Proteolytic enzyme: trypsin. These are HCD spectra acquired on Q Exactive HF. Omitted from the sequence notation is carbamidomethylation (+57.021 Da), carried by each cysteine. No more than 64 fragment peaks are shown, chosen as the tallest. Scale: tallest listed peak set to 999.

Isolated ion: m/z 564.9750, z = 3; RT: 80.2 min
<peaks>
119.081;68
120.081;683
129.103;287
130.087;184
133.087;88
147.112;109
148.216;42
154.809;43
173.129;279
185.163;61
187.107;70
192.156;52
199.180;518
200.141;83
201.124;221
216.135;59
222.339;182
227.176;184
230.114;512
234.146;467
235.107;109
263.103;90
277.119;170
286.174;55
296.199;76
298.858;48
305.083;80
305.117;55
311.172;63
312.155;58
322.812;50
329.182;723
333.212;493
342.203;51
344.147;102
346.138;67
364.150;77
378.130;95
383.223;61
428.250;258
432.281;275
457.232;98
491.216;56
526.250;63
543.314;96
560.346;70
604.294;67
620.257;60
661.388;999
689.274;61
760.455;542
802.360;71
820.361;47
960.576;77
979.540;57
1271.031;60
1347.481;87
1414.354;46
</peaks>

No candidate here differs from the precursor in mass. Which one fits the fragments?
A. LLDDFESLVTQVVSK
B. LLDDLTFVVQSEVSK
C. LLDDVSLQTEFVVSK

Answer: A (LLDDFESLVTQVVSK).

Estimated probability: 99%
Labelled peaks: y6 (661.39); VTQ internal (329.18); immonium F (120.08); y7 (760.46); a2 (199.18); TQ internal (230.11); y3 (333.21); y2 (234.15); y1-H2O (129.10); SL-CO internal (173.13); y4 (432.28); VTQV internal (428.25); SL internal (201.12); y1-NH3 (130.09); b2 (227.18); FE internal (277.12); DF-CO internal (235.11); y1 (147.11); LDD internal (344.15); b4 (457.23); y5-NH3 (543.31); DDF internal (378.13); DF internal (263.10); y9 (960.58); FES internal (364.15); b7-H2O (802.36); VS internal (187.11); y5 (560.35); FES-H2O internal (346.14); b5 (604.29); VTQ-H2O internal (311.17); y2-H2O (216.14); LDDF internal (491.22); b3 (342.20); b7 (820.36)